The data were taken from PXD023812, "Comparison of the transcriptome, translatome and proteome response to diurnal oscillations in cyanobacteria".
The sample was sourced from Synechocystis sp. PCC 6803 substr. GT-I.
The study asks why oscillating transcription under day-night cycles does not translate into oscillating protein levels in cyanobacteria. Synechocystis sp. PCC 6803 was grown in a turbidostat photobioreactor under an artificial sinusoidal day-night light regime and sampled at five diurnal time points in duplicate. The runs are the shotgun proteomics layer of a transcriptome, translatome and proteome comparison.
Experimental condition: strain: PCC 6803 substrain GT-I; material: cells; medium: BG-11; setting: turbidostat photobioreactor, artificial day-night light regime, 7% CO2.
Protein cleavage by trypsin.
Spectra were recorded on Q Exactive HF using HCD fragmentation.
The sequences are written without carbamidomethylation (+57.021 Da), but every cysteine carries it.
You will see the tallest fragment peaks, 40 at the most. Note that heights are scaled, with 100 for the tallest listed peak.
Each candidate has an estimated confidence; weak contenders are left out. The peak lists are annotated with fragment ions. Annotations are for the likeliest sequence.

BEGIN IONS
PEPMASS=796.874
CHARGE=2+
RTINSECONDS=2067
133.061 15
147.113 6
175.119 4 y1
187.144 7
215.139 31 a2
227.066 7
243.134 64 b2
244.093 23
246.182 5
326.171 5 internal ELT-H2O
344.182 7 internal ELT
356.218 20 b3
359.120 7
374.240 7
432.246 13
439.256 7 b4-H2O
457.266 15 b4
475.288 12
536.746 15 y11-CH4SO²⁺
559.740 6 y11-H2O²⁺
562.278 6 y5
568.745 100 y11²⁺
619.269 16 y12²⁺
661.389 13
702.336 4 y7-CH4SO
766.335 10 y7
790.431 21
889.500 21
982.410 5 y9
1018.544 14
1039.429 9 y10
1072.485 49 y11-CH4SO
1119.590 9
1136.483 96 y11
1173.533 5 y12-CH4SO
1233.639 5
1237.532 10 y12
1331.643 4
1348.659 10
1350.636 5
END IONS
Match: LELTPGSEGM[Oxidation]GGCIR
Probability: 99%
PTMs: oxidation on M10; Protein match: Cysteine synthase (cysK, P73410); Residues: 116-130; Species: Synechocystis sp.; Neutral mass: 1591.733 Da; Stretches of unproven order: L1-E2, S7-E8, G9-M10, G11-I14